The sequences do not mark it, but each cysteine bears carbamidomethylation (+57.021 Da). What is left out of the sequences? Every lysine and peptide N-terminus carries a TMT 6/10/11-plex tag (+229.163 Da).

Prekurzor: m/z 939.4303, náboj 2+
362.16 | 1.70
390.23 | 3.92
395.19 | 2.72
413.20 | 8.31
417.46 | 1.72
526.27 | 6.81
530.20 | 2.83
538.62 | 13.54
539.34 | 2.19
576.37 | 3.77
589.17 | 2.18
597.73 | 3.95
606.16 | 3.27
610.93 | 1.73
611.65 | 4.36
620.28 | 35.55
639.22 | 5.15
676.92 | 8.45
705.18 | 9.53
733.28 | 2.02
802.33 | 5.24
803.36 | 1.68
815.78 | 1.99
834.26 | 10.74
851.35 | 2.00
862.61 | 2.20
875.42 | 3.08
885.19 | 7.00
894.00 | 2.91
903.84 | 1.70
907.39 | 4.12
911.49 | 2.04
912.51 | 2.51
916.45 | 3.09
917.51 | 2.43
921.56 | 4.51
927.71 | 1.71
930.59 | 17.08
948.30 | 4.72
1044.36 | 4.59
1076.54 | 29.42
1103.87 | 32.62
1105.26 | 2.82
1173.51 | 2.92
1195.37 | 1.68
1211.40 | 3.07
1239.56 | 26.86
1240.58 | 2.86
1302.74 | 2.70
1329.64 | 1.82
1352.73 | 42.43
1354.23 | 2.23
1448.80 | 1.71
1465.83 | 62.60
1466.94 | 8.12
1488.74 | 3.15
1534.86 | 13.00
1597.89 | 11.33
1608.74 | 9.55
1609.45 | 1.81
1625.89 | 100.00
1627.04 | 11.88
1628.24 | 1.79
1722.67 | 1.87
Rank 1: CWEENQYLLCPH, secure
Elemental formula: C80[13C]4H121N20[15N]O24S2 | Calculated monoisotopic mass: 1876.8439 Da | Error: +1.1 ppm | Explained intensity: 65% | Bond coverage: 10 of 11 | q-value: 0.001 | Species: Mus musculus | Precursor neutral mass: 1876.846 Da | Termini: one end was not made by the enzyme | Stretches of unproven order: P11-H12
Annotated peaks:
362.16 | 1.70 ?
390.23 | 3.92 b1
395.19 | 2.72 y3-H2O
413.20 | 8.31 y3
417.46 | 1.72 ?
526.27 | 6.81 y4
530.20 | 2.83 ?
538.62 | 13.54 ?
539.34 | 2.19 ?
576.37 | 3.77 b2
589.17 | 2.18 ?
597.73 | 3.95 ?
606.16 | 3.27 ?
610.93 | 1.73 ?
611.65 | 4.36 ?
620.28 | 35.55 ?
639.22 | 5.15 y5
676.92 | 8.45 ?
705.18 | 9.53 b3
733.28 | 2.02 ?
802.33 | 5.24 y6
803.36 | 1.68 y6 13C
815.78 | 1.99 ?
834.26 | 10.74 b4
851.35 | 2.00 ?
862.61 | 2.20 ?
875.42 | 3.08 ?
885.19 | 7.00 ?
894.00 | 2.91 ?
903.84 | 1.70 ?
907.39 | 4.12 ?
911.49 | 2.04 ?
912.51 | 2.51 y7-H2O
916.45 | 3.09 ?
917.51 | 2.43 ?
921.56 | 4.51 ?
927.71 | 1.71 ?
930.59 | 17.08 ?
948.30 | 4.72 b5
1044.36 | 4.59 y8
1076.54 | 29.42 b6
1103.87 | 32.62 ?
1105.26 | 2.82 ?
1173.51 | 2.92 y9
1195.37 | 1.68 ?
1211.40 | 3.07 ?
1239.56 | 26.86 b7
1240.58 | 2.86 b7 13C
1302.74 | 2.70 y10
1329.64 | 1.82 ?
1352.73 | 42.43 b8
1354.23 | 2.23 ?
1448.80 | 1.71 ?
1465.83 | 62.60 b9
1466.94 | 8.12 b9 13C
1488.74 | 3.15 y11
1534.86 | 13.00 ?
1597.89 | 11.33 a10
1608.74 | 9.55 b10-NH3
1609.45 | 1.81 ?
1625.89 | 100.00 b10
1627.04 | 11.88 b10 13C
1628.24 | 1.79 ?
1722.67 | 1.87 ?

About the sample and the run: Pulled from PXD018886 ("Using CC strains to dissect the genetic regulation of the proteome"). Biological source: Mus musculus. Recorded for this sample: material: liver; strain: Collaborative Cross inbred strains (mixed); mixed: 10 Collaborative Cross mice of both sexes plus pooled reference channel. Digestion protease: trypsin. The measurements used Orbitrap Fusion Lumos as the mass spectrometer and CID for fragmentation. Fragment tolerance: 0.5 m/z.